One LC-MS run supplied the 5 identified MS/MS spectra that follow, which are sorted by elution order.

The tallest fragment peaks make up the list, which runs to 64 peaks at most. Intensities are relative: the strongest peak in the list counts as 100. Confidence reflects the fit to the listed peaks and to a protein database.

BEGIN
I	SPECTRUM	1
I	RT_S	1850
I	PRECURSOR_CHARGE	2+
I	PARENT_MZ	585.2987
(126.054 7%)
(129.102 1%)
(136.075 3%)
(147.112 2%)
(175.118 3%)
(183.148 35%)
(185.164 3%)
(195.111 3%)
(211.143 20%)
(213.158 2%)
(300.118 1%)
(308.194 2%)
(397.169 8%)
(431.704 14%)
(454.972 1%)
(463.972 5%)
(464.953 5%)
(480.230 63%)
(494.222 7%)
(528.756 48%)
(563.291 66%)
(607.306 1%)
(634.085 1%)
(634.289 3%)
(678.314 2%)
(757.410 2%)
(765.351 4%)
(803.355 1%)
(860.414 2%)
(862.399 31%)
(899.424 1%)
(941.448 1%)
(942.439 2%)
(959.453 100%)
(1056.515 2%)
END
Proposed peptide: LPPPSDPQYR
Confidence in the match: 99%
Modified residues: none
Calculated monoisotopic mass: 1168.5877 Da
Explained intensity: 91%
From protein: Protein ecdysoneless homolog (ECD, O95905)
Order not fixed by the main ion series: P7-Y9
Peak assignments:
136.075,Y immonium
175.118,y1
183.148,a2
195.111,int PP
211.143,b2
300.118,int PSD
308.194,b3
397.169,int PPSD
431.704,y7^2
480.230,y8^2
494.222,int PPPSD
528.756,y9^2
563.291,y4
607.306,b6
678.314,y5
765.351,y6
862.399,y7
941.448,y8-H2O
959.453,y8
1056.515,y9

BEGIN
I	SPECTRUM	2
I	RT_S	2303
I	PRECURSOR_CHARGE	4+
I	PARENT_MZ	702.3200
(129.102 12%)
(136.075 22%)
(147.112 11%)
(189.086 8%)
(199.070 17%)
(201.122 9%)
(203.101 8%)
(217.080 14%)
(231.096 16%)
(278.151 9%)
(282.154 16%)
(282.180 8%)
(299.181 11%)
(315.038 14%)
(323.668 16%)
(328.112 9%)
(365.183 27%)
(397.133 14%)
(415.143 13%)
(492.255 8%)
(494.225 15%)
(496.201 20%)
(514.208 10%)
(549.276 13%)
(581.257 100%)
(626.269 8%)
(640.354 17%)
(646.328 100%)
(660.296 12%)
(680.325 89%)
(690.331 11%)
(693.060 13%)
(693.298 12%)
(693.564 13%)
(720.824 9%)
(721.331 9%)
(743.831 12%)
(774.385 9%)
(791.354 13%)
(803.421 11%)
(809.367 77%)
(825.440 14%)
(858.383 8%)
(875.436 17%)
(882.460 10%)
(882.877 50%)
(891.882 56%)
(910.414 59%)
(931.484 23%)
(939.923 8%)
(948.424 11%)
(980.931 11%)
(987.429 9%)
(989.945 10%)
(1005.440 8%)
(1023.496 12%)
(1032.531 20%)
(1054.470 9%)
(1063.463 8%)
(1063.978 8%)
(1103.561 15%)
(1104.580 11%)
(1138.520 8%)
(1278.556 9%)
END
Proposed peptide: ESESVSKEEKEQNYDLTEVSESMK with an M+1 precursor
Confidence in the match: 90%
Modified residues: none
Calculated monoisotopic mass: 2804.2546 Da
Explained intensity: 59%
From protein: Protein ecdysoneless homolog (ECD, O95905)
Order not fixed by the main ion series: E1-S2, E3-E9, K10-Y14
Peak assignments:
129.102,y1-H2O
136.075,Y immonium
147.112,y1
189.086,a2
199.070,b2-H2O
203.101,int TE-CO
217.080,b2
231.096,int TE
278.151,y2
328.112,b3-H2O
365.183,y3
415.143,b4-H2O
494.225,y4
514.208,b5-H2O
581.257,y5
680.325,y6
743.831,b13-H2O^2
791.354,y7-H2O
809.367,y7
858.383,b8-H2O
882.877,b15-H2O^2
891.882,b15^2
910.414,y8
948.424,b16^2
987.429,b9-H2O
989.945,b17-H2O^2
1005.440,b9
1023.496,y9
1054.470,b18-H2O^2
1063.463,b18^2
1138.520,y10

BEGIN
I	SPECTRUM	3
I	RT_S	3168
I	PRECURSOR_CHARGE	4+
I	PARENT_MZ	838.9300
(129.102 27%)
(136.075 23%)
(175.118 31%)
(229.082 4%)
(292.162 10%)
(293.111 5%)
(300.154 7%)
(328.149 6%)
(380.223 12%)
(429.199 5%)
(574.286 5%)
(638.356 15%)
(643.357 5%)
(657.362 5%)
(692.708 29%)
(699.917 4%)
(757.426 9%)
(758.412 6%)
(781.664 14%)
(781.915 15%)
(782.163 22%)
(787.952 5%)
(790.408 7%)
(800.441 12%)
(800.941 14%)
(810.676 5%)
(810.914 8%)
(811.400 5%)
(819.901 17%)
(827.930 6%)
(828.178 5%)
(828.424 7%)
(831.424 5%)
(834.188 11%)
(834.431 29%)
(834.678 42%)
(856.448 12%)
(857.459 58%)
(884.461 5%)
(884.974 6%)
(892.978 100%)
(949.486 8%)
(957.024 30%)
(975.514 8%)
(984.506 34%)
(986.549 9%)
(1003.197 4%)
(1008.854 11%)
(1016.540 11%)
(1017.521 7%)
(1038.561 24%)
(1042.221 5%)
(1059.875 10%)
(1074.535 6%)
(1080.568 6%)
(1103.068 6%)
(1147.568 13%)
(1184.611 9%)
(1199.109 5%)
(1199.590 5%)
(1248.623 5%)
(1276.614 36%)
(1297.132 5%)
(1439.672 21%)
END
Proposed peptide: [+43.0058]-ADVTARSLQYEYKANSNLVLQADRSLIDR
Confidence in the match: 90%
Modified residues: carbamylation on the N-terminus
Calculated monoisotopic mass: 3351.7171 Da
Explained intensity: 61%
From protein: U5 small nuclear ribonucleoprotein 200 kDa helicase (SNRNP200, O75643)
Order not fixed by the main ion series: A1-D2, T4-L8, A14-N15, S16-N17, V19-A22, R24-D28
Peak assignments:
136.075,Y immonium
175.118,y1
292.162,y7^3
293.111,int YE
380.223,y6^2
638.356,y17^3
643.357,y11^2
692.708,y18^3
699.917,y12^2
781.664,y27^4
781.915,y27^4 iso1
782.163,y27^4 iso2
800.441,y14^2
800.941,y14^2 iso1
811.400,b14-H2O^2
834.431,precursor-H2O^4
834.678,precursor-NH3^4
856.448,y7-H2O
857.459,b8
884.461,y16-NH3^2
892.978,y16^2
957.024,y17^2
1008.854,y26^3
1038.561,y18^2
1103.068,y19^2
1184.611,y20^2
1248.623,y21^2

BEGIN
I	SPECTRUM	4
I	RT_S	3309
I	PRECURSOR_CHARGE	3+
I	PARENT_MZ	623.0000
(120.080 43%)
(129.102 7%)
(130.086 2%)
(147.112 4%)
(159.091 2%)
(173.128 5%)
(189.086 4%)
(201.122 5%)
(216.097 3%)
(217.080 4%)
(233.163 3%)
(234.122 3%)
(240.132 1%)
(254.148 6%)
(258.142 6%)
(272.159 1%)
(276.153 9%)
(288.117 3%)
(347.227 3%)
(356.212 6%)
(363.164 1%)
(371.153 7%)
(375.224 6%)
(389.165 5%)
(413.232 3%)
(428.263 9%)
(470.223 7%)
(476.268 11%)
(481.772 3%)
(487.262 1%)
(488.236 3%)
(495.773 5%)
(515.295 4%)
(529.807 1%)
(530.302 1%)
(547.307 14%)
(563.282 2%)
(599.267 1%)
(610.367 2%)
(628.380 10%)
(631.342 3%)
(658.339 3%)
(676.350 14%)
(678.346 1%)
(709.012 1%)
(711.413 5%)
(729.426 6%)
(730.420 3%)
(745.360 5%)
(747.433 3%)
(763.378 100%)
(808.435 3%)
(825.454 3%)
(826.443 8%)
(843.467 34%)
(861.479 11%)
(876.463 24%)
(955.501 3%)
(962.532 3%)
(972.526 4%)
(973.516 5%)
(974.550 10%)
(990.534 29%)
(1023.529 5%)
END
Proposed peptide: KWISLTNFISEATVEK with an M+1 precursor
Confidence in the match: 90%
Modified residues: none
Calculated monoisotopic mass: 1864.9935 Da
Explained intensity: 85%
From protein: Protein AAR2 homolog (AAR2, Q9Y312)
Order not fixed by the main ion series: K1-I3
Peak assignments:
120.080,F immonium
129.102,y1-H2O
130.086,y1-NH3
147.112,y1
159.091,W immonium
173.128,int IS-CO
189.086,int SE-CO
201.122,int IS
216.097,int TN
217.080,int SE
254.148,int ATV-H2O
258.142,y2-H2O
272.159,int ATV
276.153,y2
288.117,int SEA
356.212,b6-H2O^2
363.164,int TNF
375.224,y3
389.165,int SEAT
413.232,b7-H2O^2
428.263,b3
476.268,y4
487.262,b8-NH3^2
495.773,b8^2
515.295,b4
547.307,y5
610.367,b5-H2O
628.380,b5
658.339,y6-H2O
676.350,y6
711.413,b6-H2O
729.426,b6
745.360,y7-H2O
763.378,y7
825.454,b7-H2O
826.443,b7-NH3
843.467,b7
876.463,y8
972.526,b8-H2O
973.516,b8-NH3
990.534,b8
1023.529,y9

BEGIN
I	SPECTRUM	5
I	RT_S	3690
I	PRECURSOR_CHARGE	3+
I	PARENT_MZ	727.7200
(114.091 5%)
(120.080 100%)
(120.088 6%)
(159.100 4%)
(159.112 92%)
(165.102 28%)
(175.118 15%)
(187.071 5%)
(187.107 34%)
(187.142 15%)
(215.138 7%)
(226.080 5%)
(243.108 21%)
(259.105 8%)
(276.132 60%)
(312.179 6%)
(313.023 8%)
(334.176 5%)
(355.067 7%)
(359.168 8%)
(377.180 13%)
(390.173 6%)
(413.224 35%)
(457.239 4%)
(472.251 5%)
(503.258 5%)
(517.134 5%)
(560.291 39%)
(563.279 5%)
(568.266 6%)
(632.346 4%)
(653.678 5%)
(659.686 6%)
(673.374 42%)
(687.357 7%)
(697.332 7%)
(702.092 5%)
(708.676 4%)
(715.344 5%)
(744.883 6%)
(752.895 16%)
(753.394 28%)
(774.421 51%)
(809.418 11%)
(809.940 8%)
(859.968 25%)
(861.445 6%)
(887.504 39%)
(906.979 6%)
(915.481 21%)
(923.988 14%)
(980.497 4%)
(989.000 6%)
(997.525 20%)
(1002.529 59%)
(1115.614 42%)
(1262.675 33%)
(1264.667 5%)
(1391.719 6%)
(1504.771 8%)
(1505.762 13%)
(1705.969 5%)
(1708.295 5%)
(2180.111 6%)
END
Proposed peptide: SVFQTINQFLDLTLFTHR with an M+1 precursor
Confidence in the match: 90%
Modified residues: none
Calculated monoisotopic mass: 2179.1426 Da
Explained intensity: 81%
From protein: Monocarboxylate transporter 1 (SLC16A1, P53985)
Order not fixed by the main ion series: S1-V2, N7-Q8
Peak assignments:
120.080,F immonium
159.112,a2
175.118,y1
187.107,b2
187.142,int TI-CO
215.138,int TI
243.108,int NQ
276.132,int FQ
312.179,y2
334.176,b3
359.168,int FQT-H2O
377.180,int FQT
390.173,int NQF
413.224,y3
457.239,int QTIN
503.258,int INQF
560.291,y4
563.279,b5
673.374,y5
687.357,y11-NH3^2
752.895,y12^2
753.394,y12^2 iso1
774.421,y6
859.968,y14^2
887.504,y7
915.481,y15-NH3^2
923.988,y15^2
997.525,y16^2
1002.529,y8
1115.614,y9
1262.675,y10
1504.771,y12
1505.762,y12 iso1

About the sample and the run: In terms of species, the sample is from Homo sapiens. The protease used was trypsin. Ion dissociation was performed by HCD.